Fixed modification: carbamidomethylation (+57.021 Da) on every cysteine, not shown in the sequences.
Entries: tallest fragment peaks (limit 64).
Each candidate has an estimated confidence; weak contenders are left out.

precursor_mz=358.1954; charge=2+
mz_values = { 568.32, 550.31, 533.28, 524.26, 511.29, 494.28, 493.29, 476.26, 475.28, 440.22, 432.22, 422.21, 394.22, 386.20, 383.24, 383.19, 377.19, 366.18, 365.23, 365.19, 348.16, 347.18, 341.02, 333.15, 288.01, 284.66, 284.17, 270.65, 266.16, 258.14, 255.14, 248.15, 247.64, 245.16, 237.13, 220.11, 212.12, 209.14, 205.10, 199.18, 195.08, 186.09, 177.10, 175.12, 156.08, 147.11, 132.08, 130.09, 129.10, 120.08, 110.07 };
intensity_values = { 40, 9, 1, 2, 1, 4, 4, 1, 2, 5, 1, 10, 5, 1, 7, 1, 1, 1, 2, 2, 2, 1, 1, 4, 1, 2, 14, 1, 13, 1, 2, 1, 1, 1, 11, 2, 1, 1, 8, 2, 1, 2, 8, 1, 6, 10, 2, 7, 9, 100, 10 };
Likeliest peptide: FGQVHK (0.98)
Theoretical neutral mass: 714.3813 Da; Precursor mass error: -7.1 ppm; Explained intensity: 81%; Bond coverage: 5 of 5; Species: Homo sapiens; Precursor neutral mass: 714.376 Da; Stretches of unproven order: none
Fragment ions: 110.07: Imm-H | 120.08: Imm-F | 129.10: y1-18 | 130.09: y1-17 | 147.11: y1 | 177.10: a2 | 186.09: internal-GQ | 205.10: b2 | 209.14: internal-VH-28 | 237.13: internal-VH | 247.64: y4-17^2+ | 266.16: y2-18 | 284.17: y2 | 284.66: y5^2+ | 333.15: b3 | 365.19: internal-QVH | 365.23: y3-18 | 383.24: y3 | 422.21: internal-GQVH | 432.22: b4 | 493.29: y4-18 | 511.29: y4 | 568.32: y5

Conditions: Species: Homo sapiens. Digest: trypsin. Acquired with HCD fragmentation.